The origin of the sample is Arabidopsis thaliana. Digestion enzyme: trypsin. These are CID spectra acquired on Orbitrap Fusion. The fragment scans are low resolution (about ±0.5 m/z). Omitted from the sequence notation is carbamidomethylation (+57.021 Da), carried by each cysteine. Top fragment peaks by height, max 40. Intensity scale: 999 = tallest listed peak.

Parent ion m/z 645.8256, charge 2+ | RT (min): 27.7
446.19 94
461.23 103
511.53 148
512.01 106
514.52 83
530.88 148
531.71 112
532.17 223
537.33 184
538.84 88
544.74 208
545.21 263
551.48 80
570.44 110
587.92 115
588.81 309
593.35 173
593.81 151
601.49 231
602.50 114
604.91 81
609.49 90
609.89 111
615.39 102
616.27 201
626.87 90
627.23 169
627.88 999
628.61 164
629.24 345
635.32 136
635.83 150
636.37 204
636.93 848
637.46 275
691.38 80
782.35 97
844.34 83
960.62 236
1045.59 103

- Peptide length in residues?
  Length: 13 residues.

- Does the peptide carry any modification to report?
  Nope.

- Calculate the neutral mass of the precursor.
  1289.637 Da, from (m/z − 1.00728) × 2.

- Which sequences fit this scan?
    AMKDEDGVAGAVK | 0.99

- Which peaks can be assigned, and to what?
  601.49 y7 | 960.62 y10 | 446.19 b4 | 1045.59 b11 | 636.93 precursor-H2O++ | 602.50 y7 isotope

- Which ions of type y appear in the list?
  y7 and y10.